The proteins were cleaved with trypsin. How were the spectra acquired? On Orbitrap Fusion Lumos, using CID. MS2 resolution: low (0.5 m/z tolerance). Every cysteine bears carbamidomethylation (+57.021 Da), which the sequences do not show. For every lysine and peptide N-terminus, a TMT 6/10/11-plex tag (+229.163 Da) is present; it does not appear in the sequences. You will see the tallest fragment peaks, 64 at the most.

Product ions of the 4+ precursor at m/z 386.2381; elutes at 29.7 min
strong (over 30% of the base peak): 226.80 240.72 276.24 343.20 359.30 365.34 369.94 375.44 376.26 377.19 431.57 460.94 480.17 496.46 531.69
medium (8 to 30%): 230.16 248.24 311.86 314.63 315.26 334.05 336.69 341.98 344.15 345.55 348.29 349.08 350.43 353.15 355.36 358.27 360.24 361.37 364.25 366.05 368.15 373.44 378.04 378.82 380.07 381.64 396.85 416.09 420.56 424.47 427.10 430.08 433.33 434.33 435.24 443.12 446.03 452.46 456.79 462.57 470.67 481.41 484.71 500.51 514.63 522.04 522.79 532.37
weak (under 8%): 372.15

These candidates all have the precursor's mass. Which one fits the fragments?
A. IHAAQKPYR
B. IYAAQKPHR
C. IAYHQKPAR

A, which is IHAAQKPYR. How many b and y ions match? 14 for A, 3 for B and 5 for C.

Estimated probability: 98%
Explained peaks: 240.72: b2++, 276.24: b3++, 311.86: b4++, 343.20: b1+, 435.24: y3+, 460.94: y5++, 480.17: b2+, 496.46: y6++, 531.69: y7++